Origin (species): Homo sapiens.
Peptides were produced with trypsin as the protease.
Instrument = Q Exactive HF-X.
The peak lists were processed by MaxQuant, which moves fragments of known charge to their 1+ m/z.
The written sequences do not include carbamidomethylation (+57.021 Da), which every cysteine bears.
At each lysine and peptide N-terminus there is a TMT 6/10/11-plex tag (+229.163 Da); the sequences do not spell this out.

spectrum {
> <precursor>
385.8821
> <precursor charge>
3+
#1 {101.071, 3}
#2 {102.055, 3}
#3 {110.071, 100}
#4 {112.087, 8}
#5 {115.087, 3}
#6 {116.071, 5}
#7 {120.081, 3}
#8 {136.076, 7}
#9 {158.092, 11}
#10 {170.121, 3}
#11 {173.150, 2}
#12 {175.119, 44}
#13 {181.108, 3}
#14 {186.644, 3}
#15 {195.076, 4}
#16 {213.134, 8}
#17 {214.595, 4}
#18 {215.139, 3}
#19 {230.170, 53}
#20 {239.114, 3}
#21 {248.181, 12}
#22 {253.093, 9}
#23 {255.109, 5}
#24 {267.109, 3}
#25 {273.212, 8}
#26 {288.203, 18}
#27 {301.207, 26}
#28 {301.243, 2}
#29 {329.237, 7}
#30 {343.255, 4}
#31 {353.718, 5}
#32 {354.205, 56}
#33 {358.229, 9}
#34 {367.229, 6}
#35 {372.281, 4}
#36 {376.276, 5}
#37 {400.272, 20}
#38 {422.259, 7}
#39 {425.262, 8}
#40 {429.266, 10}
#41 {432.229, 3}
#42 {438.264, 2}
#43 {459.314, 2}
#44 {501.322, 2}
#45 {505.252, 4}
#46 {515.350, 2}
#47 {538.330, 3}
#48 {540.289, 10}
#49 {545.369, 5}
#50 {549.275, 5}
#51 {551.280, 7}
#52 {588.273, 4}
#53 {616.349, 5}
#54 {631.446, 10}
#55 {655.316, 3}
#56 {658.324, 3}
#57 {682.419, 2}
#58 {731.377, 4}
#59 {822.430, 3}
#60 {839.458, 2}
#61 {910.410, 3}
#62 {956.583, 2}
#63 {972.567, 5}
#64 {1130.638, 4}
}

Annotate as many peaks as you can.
{"175.12": "y1 +R", "288.20": "y2 +I", "425.26": "y3 +H", "213.13": "y3++", "540.29": "y4 +D", "655.32": "y5 +D", "301.21": "b1 +A", "400.27": "b2 +V", "501.32": "b3 +T", "616.35": "b4 +D", "731.38": "b5 +D", "158.09": "y1-NH3", "273.21": "a1", "372.28": "a2", "253.09": "internal DH", "110.07": "imm. H", "112.09": "imm. R-NH3", "230.17": "intact tag"}

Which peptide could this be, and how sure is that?
AVTDDHIR
Probability: 0.99